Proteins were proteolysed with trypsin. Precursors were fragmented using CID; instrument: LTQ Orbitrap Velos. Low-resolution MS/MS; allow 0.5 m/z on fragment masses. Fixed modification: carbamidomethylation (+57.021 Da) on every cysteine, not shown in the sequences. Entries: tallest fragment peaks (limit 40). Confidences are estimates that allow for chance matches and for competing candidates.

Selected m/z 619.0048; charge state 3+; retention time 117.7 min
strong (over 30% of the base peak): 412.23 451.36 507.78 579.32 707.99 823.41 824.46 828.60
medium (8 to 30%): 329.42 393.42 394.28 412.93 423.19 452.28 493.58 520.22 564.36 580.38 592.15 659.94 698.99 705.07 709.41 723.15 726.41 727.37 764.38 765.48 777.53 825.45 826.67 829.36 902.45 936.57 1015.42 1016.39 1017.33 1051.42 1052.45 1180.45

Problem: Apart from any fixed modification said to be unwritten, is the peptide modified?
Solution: Affirmative: a heavy SILAC label on R16.

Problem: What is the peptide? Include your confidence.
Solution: QAGALPHEDLPFWLVR(+6) (confident)

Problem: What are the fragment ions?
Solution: 412.23 is y6++, 423.19 is b5-H2O, 451.36 is b9-H2O++, 507.78 is b10-H2O++, 520.22 is b6-H2O, 579.32 is y4, 580.38 is y4 isotope, 698.99 is y11-H2O++, 707.99 is y11++, 709.41 is y5-NH3, 726.41 is y5, 764.38 is y12++, 823.41 is y6, 824.46 is y6 isotope, 828.60 is y14++, 936.57 is y7, 1015.42 is b10-NH3, 1016.39 is b10-NH3 isotope, 1051.42 is y8, 1052.45 is y8 isotope